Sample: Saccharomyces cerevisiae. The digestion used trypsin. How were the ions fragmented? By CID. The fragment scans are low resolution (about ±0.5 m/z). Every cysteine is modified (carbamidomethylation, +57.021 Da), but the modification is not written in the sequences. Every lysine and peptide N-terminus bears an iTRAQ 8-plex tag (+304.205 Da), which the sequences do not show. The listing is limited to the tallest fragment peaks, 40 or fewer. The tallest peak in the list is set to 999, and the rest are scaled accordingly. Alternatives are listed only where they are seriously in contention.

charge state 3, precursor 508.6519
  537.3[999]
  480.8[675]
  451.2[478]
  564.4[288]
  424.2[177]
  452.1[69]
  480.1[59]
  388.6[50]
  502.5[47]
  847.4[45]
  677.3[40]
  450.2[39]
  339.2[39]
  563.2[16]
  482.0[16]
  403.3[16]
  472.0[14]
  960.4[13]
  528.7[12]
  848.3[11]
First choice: AQSQGALLK
How sure: confident
Chemical formula: C53[13C]14H118N18[15N]2O19
Calculated mass: 1522.9293 Da
Precursor error: +3.0 ppm
Bond coverage: 4 of 8
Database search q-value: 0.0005
Source protein: ATP-dependent 6-phosphofructokinase subunit alpha (PFK1, P16861)
Assigned peaks: y3++ at 339.2, b5++ at 388.6, b6++ at 424.2, y1 at 451.2, y1 13C at 452.1, b7++ at 480.8, b8++ at 537.3, y2 at 564.4, y3 at 677.3, b6 at 847.4, b6 13C at 848.3, b7 at 960.4